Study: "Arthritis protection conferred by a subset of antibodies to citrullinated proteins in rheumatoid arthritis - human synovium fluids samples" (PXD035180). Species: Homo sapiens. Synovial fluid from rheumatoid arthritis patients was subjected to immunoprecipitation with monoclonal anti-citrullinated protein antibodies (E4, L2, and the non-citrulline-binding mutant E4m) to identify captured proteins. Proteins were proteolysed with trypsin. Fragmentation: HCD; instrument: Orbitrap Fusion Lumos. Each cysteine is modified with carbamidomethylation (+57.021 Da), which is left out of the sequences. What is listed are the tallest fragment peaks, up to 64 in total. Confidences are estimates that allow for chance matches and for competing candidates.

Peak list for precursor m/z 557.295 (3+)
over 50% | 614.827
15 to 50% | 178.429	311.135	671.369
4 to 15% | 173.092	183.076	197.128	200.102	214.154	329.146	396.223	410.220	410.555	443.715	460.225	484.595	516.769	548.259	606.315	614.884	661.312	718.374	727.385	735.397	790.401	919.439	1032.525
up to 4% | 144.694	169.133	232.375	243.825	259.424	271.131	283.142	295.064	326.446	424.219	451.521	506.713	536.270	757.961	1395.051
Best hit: EAQLPVIENKVCNR
Match confidence: confident
Modified residues: only the fixed ones; Species: Homo sapiens; Neutral mass: 1668.863 Da
Peaks accounted for: 548.259 = y4, 790.401 = y6, 919.439 = y7, 460.225 = y7++, 1032.525 = y8, 516.769 = y8++, 614.827 = y10++, 671.369 = y11++, 735.397 = y12++, 329.146 = b3, 606.315 = y10-NH3++, 183.076 = b2-H2O, 311.135 = b3-H2O, 424.219 = b4-H2O, 173.092 = a2, 169.133 = internal PV-CO, 197.128 = internal PV, 200.102 = internal AQ